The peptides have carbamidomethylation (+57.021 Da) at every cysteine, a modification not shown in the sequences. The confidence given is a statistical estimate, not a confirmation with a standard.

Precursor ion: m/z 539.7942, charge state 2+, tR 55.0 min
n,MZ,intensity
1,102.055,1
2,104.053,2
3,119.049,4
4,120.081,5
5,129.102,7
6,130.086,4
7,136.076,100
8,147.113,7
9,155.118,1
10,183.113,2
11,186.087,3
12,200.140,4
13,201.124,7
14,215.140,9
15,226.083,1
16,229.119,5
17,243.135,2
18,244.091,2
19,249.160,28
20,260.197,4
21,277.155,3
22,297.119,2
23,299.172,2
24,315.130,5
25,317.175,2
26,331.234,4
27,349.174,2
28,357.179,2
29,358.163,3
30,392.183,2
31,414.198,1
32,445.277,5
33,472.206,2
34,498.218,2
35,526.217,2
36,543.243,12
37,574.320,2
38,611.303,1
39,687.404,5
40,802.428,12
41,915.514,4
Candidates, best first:
- YLDLENALK: 99%
Mods: none; Chemical formula: C49H79N11O16; Monoisotopic mass: 1077.5706 Da; Precursor mass error: +3.0 ppm; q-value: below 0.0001; Source protein: Chaperone protein ClpB (clpB, A0AAE6ITN5); Location: 563-571; Neutral mass: 1077.574 Da; Order not fixed by the main ion series: none
Labelled peaks:
147.113,y1
260.197,y2
331.234,y3
445.277,y4
574.320,y5
687.404,y6
802.428,y7
915.514,y8
277.155,b2
392.183,b3
129.102,y1-H2O
130.086,y1-NH3
249.160,a2
186.087,int(NA)
201.124,int(LD-CO)
215.140,int(LE-CO)
226.083,int(EN-H2O)
229.119,int(LD)
243.135,int(LE)
244.091,int(EN)
297.119,int(ENA-H2O)
299.172,int(NAL)
315.130,int(ENA)
357.179,int(LEN)
358.163,int(DLE)
472.206,int(DLEN)
102.055,imm E
136.076,imm Y

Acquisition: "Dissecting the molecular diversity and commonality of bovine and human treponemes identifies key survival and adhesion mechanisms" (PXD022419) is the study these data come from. Sample details: material: cell pellet. Peptides were generated by digestion with trypsin. Measurements were performed with Q Exactive as the instrument.